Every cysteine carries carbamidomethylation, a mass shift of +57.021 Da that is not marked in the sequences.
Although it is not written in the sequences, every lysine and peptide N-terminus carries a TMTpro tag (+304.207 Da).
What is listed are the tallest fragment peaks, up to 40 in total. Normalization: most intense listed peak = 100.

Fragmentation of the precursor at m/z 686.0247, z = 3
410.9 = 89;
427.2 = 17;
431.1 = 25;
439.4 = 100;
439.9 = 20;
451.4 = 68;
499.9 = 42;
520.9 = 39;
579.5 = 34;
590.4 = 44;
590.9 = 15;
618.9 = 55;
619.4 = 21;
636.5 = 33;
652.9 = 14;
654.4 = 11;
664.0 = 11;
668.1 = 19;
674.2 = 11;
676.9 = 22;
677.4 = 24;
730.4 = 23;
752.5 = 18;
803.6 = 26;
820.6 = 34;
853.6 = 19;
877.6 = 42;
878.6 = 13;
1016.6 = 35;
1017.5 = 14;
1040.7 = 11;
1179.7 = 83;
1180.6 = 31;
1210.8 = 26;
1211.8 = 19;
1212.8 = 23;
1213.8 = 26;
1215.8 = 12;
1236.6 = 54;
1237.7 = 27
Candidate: TCSVTYYGPSGQK
Posterior probability: 99%
Competing matches: -
PTMs: only the fixed ones; Theoretical neutral mass: 2055.0592 Da; Mass error: -3.4 ppm; Matched intensity: 76%; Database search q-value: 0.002; Taxon: Homo sapiens; Neutral mass: 2055.052 Da; Stretches of unproven order: T1-V4, P9-S10
Peaks accounted for: y5^2+ = 410.9, y6^2+ = 439.4, y1 = 451.4, b6-18^2+ = 499.9, y7^2+ = 520.9, y2 = 579.5, b7^2+ = 590.4, b8^2+ = 618.9, y3 = 636.5, y9^2+ = 652.9, b11-18^2+ = 730.4, b4 = 752.5, b12^2+ = 803.6, y5 = 820.6, b5 = 853.6, y6 = 877.6, y6 isotope = 878.6, b6 = 1016.6, b6 isotope = 1017.5, y7 = 1040.7, b7 = 1179.7, b7 isotope = 1180.6, b8 = 1236.6, b8 isotope = 1237.7

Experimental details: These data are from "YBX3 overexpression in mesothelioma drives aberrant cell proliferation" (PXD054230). The sample comes from Homo sapiens. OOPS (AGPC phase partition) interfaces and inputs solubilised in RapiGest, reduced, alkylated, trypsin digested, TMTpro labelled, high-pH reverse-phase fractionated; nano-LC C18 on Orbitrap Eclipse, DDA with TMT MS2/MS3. Sample details: material: cultured cells; extract: OOPS interface (RNA-bound proteins); mixed conditions: mesothelioma patient-derived cell lines 7T, 8T, 13T and healthy primary control cells. The digesting enzyme was trypsin. Ions fragmented via CID. Expect fragment mass errors of up to 0.5 m/z.